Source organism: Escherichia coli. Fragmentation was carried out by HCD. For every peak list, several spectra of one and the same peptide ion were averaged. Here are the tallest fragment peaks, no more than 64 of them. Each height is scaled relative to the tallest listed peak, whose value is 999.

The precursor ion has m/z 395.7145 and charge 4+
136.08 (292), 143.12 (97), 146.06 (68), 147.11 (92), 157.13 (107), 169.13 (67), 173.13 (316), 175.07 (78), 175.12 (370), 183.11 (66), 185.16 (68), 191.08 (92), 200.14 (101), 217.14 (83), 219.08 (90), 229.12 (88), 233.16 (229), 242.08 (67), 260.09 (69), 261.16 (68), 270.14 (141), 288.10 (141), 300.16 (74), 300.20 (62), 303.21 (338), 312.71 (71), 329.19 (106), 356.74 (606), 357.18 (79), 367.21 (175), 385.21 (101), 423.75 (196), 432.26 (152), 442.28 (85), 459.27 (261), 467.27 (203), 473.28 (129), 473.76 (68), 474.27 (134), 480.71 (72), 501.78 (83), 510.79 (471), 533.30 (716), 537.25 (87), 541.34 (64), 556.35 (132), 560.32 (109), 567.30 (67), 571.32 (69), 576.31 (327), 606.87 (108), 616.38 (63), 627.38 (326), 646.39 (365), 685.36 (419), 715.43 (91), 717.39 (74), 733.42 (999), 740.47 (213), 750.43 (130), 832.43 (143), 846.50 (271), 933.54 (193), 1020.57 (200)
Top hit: IDAIM[+15.9949]SSLSITEKR
Posterior probability: 99%
Next best: n/a
Modified residues: oxidation on M5
Share of listed intensity explained: 44%
Bond coverage: 11 of 13
Species: Escherichia coli
Ions assigned: 175.12 -> y1 +R | 303.21 -> y2 +K | 432.26 -> y3 +E | 533.30 -> y4 +T | 646.39 -> y5 +I | 733.42 -> y6 +S | 367.21 -> y6²⁺ | 846.50 -> y7 +L | 423.75 -> y7²⁺ | 933.54 -> y8 +S | 467.27 -> y8²⁺ | 1020.57 -> y9 +S | 510.79 -> y9²⁺ | 229.12 -> b2 +ID | 300.16 -> b3 +A | 501.78 -> y9-H2O²⁺ | 175.07 -> internal-SS